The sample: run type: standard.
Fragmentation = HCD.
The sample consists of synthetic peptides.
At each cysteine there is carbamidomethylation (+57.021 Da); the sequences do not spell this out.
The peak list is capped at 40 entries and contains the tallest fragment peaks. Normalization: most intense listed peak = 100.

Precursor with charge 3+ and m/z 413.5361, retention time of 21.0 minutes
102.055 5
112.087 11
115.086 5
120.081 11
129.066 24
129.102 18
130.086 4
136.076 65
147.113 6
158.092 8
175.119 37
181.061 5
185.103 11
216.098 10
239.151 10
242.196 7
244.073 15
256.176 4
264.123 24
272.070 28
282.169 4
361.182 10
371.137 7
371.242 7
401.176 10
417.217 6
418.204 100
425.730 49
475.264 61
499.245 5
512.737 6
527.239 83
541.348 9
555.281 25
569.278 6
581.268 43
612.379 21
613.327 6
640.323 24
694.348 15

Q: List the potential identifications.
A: ECVRIYGGER
Match probability: 99%

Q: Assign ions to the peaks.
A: 102.055 = a1 | 112.087 = Imm-R-NH3 | 136.076 = Imm-Y | 158.092 = y1-NH3 | 175.119 = y1 | 256.176 = VR internal | 264.123 = b4-H2O^2 | 272.070 = b2-H2O | 361.182 = y3 | 371.137 = b3-H2O | 401.176 = y4-NH3 | 417.217 = y7-NH3^2 | 418.204 = y4 | 425.730 = y7^2 | 475.264 = y8^2 | 527.239 = b4-H2O | 555.281 = y9^2 | 581.268 = y5 | 640.323 = b5-H2O | 694.348 = y6

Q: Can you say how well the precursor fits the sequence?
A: That is an error of -0.7 ppm, since the calculated m/z is 413.5364.

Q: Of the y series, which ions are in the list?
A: y1, y3, y4, y5, y6, y7, y8 and y9.

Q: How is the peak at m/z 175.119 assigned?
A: m/z 175.119 is labelled y1, which refers to the last residue (R), charge 1+.

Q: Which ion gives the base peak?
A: m/z 418.204 = y4; the last 4 residues (GGER), charge 1+.